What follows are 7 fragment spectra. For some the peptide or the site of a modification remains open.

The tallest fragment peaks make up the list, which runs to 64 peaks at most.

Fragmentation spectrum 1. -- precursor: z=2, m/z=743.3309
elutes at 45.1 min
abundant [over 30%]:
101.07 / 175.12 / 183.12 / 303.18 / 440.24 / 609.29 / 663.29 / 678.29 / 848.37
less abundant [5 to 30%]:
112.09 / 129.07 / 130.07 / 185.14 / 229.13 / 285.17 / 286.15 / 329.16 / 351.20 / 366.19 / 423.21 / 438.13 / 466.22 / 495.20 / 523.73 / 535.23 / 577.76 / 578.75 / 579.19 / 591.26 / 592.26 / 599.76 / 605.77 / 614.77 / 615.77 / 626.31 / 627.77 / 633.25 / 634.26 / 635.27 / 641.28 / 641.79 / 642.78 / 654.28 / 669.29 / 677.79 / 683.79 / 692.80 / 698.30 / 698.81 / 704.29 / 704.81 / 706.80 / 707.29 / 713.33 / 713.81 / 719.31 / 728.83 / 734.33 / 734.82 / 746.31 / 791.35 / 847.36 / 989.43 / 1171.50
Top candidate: unknown

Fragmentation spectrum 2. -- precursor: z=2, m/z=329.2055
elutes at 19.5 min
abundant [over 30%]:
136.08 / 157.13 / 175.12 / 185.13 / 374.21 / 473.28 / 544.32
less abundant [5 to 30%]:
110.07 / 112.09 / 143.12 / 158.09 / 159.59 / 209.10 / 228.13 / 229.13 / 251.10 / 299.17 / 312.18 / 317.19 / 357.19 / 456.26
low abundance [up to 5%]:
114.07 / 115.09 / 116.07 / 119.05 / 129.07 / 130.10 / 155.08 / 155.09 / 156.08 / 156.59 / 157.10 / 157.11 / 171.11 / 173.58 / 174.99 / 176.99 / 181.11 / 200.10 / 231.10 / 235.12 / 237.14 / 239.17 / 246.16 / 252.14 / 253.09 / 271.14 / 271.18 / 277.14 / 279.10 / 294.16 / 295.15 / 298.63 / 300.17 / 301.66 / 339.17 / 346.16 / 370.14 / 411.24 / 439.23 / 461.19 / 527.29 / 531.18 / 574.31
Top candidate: IAVGAAR (0.95)
Intensity explained: 72%; Order not fixed by the main ion series: none
Assignments: {"R-17 immonium": 112.09, "int(GA)": 129.07, "int(AV-28)": 143.12, "int(VG)": 157.10, "y1-18": 157.11, "a2": 157.13, "y1-17": 158.09, "int(AV)": 171.11, "y1": 175.12, "b2": 185.13, "int(GAA)": 200.10, "int(AVG)": 228.13, "y2-17": 229.13, "y5^2+": 237.14, "y2": 246.16, "int(AVGA)": 299.17, "y3-17": 300.17, "y3": 317.19, "y4-17": 357.19, "y4": 374.21, "y5-17": 456.26, "y5": 473.28, "y6-17": 527.29, "y6": 544.32}

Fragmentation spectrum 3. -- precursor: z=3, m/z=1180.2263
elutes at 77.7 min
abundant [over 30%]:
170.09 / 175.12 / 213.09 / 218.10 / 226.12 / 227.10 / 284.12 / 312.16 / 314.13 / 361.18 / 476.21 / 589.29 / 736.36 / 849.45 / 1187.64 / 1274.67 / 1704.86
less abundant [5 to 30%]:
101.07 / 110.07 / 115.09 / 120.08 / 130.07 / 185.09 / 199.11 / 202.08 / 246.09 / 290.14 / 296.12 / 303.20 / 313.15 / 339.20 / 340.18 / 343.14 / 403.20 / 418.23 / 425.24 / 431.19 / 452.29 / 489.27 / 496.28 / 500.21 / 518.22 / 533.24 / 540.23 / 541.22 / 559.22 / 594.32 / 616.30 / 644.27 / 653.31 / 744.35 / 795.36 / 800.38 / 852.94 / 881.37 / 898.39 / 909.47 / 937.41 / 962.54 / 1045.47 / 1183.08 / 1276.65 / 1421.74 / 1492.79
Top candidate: NMPESPEIFEQAM(+15.99)SNLPDAFSPQLLFLDADR (0.99)
Intensity explained: 83%; Order not fixed by the main ion series: N1-M2, E4-S5, P6-I8, Q11-N15, P17-D18, P22-Q23
Assignments: {"Q immonium": 101.07, "F immonium": 120.08, "y1": 175.12, "int(SP)": 185.09, "int(PE-28)": 199.11, "int(SN)": 202.08, "int(PD)": 213.09, "a2": 218.10, "int(PQ)": 226.12, "int(PE)": 227.10, "b2": 246.09, "int(PDA)": 284.12, "y2": 290.14, "int(PES-18)": 296.12, "int(SPQ)": 313.15, "int(PES)": 314.13, "int(PQL)": 339.20, "int(PEI)": 340.18, "b3": 343.14, "y3": 361.18, "int(AFSP)": 403.20, "int(PDAF)": 431.19, "int(PQLL)": 452.29, "y4": 476.21, "int(LFLD)": 489.27, "int(PDAFS)": 518.22, "int(PESPE)": 540.23, "b5": 559.22, "y5": 589.29, "y10^2+": 594.32, "int(PEIFE)": 616.30, "int(PESPEI)": 653.31, "y6": 736.36, "int(PEIFEQ)": 744.35, "y7": 849.45, "y15^2+": 852.94, "b8-17": 881.37, "b8": 898.39, "y16^2+": 909.47, "y8": 962.54, "b9": 1045.47, "y21^2+": 1183.08, "y10": 1187.64, "y11": 1274.67, "y12": 1421.74, "y13": 1492.79, "y15": 1704.86}

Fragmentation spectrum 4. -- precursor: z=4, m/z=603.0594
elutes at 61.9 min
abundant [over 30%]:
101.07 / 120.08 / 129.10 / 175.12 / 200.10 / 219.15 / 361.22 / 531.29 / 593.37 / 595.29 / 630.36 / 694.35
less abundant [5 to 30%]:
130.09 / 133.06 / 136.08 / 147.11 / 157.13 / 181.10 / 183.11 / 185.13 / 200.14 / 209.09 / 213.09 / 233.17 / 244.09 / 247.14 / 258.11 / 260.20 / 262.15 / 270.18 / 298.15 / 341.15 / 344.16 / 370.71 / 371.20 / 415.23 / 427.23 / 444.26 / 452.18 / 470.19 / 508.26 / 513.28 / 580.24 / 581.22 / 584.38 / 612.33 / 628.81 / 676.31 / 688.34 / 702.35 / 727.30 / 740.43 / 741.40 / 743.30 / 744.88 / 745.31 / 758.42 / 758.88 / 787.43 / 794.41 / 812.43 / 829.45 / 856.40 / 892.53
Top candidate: KLDSSKQPDQEFLAQVSM(+15.99)VSR (0.99)
Intensity explained: 50%; Order not fixed by the main ion series: K1-Q7, P8-E11
Assignments: {"Q immonium": 101.07, "F immonium": 120.08, "y1": 175.12, "y2": 262.15, "y5^2+": 298.15, "int(QPD)": 341.15, "y3": 361.22, "y4-64": 444.26, "int(PDQE)": 470.19, "y4": 508.26, "y5-64": 531.29, "y5": 595.29, "b11^2+": 628.81, "y6-64": 630.36, "y6": 694.35, "b12^2+": 702.35, "y7-64": 758.42, "b13^2+": 758.88, "b7": 787.43, "b14^2+": 794.41, "y8-64": 829.45}

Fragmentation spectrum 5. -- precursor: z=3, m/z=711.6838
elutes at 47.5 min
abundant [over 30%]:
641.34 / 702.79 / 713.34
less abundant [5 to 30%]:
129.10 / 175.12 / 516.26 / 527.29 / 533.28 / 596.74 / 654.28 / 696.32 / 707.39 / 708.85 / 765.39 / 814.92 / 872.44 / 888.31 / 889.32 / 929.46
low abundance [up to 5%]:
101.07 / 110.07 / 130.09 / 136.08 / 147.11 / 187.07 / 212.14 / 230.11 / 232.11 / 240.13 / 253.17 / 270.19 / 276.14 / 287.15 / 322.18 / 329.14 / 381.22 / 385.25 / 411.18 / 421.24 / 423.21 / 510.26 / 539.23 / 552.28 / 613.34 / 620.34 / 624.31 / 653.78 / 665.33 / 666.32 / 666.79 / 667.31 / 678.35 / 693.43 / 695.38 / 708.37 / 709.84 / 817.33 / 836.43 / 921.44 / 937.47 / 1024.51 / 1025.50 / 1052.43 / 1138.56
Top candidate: M(+15.99)KNDVISPEFDENGRPLR (0.90)
Intensity explained: 16%; Order not fixed by the main ion series: M1-K2, P8-E9, F10-D11, E12-R15, P16-L17
Assignments: {"y1": 175.12, "b2-64": 212.14, "y2-18": 270.19, "b2": 276.14, "y3": 385.25, "y7^2+": 421.24, "y9^2+": 552.28, "y11^2+": 665.33, "y6-17": 695.38, "y12^2+": 708.85, "y13^2+": 765.39, "y14^2+": 814.92, "y15^2+": 872.44, "y16^2+": 929.46}

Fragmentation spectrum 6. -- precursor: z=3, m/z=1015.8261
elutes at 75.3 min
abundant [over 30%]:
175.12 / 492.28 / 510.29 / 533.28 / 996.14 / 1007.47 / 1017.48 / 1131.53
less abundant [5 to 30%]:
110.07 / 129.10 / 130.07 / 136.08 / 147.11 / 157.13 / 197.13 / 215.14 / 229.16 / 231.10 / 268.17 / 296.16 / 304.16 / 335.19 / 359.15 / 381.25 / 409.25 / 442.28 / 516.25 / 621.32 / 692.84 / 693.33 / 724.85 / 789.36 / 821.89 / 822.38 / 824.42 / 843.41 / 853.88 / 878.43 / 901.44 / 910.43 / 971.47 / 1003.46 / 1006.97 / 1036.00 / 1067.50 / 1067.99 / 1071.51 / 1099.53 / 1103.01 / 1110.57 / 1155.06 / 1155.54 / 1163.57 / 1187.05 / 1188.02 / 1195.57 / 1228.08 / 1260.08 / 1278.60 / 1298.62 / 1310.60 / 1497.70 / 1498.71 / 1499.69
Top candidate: QIALTEQGAQWLEENREQVEM(+15.99)IEER (0.99)
Intensity explained: 42%; Order not fixed by the main ion series: Q1-L4, N15-V19, M21-E23
Assignments: {"y1": 175.12, "b3-17": 296.16, "y2": 304.16, "int(TEQ)": 359.15, "b4-17": 409.25, "b5-17": 510.29, "y8-18^2+": 516.25, "y11-64^2+": 692.84, "y5": 693.33, "y11^2+": 724.85, "y12^2+": 789.36, "y13-64^2+": 821.89, "y6": 822.38, "b8-17": 824.42, "y13^2+": 853.88, "y14-64^2+": 878.43, "y14-18^2+": 901.44, "y14^2+": 910.43, "y15-64^2+": 971.47, "y15^2+": 1003.46, "y16^2+": 1067.50, "y18-64^2+": 1099.53, "y17^2+": 1103.01, "y18^2+": 1131.53, "y19-17^2+": 1187.05, "y19^2+": 1195.57, "y20-64^2+": 1228.08, "y20^2+": 1260.08, "y21-64^2+": 1278.60, "b22-17^2+": 1298.62, "y21^2+": 1310.60}

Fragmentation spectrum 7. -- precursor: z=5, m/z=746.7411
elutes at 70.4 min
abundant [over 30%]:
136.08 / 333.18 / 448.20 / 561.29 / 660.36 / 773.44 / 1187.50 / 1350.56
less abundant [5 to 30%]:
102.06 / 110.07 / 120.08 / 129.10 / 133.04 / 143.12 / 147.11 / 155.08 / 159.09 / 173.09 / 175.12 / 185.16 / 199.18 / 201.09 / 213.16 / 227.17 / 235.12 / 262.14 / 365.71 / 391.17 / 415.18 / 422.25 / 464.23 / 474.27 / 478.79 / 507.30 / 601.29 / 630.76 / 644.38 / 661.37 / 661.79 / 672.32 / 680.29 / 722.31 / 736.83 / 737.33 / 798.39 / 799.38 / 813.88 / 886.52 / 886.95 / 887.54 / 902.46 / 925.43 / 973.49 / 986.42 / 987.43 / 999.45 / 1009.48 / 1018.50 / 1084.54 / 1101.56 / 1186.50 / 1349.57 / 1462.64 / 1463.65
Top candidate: HRHLVSLIGYC(+57.02)EENC(+57.02)EM(+15.99)ILVYDYM(+15.99)AHGTMR (0.90)
Intensity explained: 23%; Order not fixed by the main ion series: H1-S6, Y10-E16, M17-I18, Y21-M24, G27-M29
Assignments: {"E immonium": 102.06, "H immonium": 110.07, "C(cam) immonium": 133.04, "Y immonium": 136.08, "y1": 175.12, "b6^2+": 365.71, "b7^2+": 422.25, "y4": 464.23, "b8^2+": 478.79, "b9^2+": 507.30, "y5": 601.29, "y10^2+": 630.76, "y6": 672.32, "y11^2+": 680.29, "y12^2+": 736.83, "y12^2+ M+1": 737.33, "b16^2+": 999.45}

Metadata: Protein digestion was performed with trypsin. Acquisition: HCD on Q Exactive HF.